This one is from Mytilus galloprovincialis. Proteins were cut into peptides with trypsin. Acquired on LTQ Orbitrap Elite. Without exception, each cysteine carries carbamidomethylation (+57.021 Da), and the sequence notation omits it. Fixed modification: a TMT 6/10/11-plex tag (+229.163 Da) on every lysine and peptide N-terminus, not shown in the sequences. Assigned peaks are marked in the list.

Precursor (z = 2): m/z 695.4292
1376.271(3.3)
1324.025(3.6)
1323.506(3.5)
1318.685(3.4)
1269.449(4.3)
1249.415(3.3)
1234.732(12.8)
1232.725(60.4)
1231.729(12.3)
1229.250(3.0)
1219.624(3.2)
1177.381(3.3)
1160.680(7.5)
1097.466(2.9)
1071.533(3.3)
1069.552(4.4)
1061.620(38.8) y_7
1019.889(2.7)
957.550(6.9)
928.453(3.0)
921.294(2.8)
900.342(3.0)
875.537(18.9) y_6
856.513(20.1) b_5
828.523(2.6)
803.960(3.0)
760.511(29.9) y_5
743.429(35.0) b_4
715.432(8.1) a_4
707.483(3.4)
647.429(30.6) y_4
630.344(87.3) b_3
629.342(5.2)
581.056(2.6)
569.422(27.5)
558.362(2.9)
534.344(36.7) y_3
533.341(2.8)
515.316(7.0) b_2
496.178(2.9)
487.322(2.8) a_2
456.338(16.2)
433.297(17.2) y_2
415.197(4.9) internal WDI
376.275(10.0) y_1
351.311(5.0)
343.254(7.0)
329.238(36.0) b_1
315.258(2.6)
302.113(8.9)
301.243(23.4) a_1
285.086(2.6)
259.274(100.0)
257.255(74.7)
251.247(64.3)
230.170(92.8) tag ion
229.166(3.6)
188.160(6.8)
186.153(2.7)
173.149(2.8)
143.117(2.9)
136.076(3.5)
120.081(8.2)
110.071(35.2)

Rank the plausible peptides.
VWDIITGK (0.99)

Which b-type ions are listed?
b1, b2, b3, b4 and b5.

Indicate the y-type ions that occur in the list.
y1, y2, y3, y4, y5, y6 and y7.

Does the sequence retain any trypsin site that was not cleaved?
Missed sites: 0.